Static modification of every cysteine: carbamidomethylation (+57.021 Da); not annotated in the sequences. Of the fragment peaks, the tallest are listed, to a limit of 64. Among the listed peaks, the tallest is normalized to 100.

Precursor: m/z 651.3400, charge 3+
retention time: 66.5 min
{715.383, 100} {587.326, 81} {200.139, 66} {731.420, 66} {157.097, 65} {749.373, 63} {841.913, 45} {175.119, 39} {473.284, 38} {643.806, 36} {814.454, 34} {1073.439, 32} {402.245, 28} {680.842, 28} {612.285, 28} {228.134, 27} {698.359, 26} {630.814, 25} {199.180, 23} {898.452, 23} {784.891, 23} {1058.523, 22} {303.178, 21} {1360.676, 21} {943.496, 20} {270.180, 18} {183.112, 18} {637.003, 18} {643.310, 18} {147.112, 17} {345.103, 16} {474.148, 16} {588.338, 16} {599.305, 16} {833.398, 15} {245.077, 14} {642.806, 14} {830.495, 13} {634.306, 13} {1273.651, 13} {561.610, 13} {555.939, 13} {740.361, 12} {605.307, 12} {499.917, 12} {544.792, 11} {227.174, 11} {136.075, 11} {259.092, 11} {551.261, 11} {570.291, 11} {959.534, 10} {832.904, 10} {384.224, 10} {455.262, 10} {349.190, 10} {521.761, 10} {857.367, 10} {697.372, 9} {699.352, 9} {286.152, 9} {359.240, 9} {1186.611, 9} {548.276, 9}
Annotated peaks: 157.097 -> b1, 175.119 -> y1, 200.139 -> internal-LN-CO, 228.134 -> internal-LN, 245.077 -> internal-DE, 270.180 -> b2, 286.152 -> y2-NH3, 303.178 -> y2, 384.224 -> b3, 402.245 -> y3, 455.262 -> b4, 473.284 -> y4, 561.610 -> y15 3+, 587.326 -> y5, 599.305 -> y16 3+, 680.842 -> y12 2+, 698.359 -> y6-NH3, 715.383 -> y6, 740.361 -> b13 2+, 749.373 -> y13 2+, 784.891 -> y14 2+, 814.454 -> y7, 832.904 -> y15-H2O 2+, 833.398 -> y15-NH3 2+, 841.913 -> y15 2+, 898.452 -> y16 2+, 943.496 -> y8, 1058.523 -> y9, 1186.611 -> y10, 1273.651 -> y11, 1360.676 -> y12
Potential peptides:
1. [+43.0058]-LLNAHSSKDEVQNAVQR: 0.99
Modified residues: carbamylation on the N-terminus
Molecular formula: C80H134N28O29
Theoretical neutral mass: 1950.9872 Da
Error: +5.6 ppm
Bonds covered: 16 of 16
Protein match: Collagen alpha-3(VI) chain (COL6A3, P12111)
Position in protein: 1285-1301
Organism: Homo sapiens
Observed mass: 1950.998 Da
Residues the ladder does not order: none

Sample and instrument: The sample originates from Homo sapiens. Recorded for this sample: material: saphenous vein tissue; clinical group: normal saphenous vein; extract: 4 M guanidine hydrochloride extract. The fragmentation method was HCD.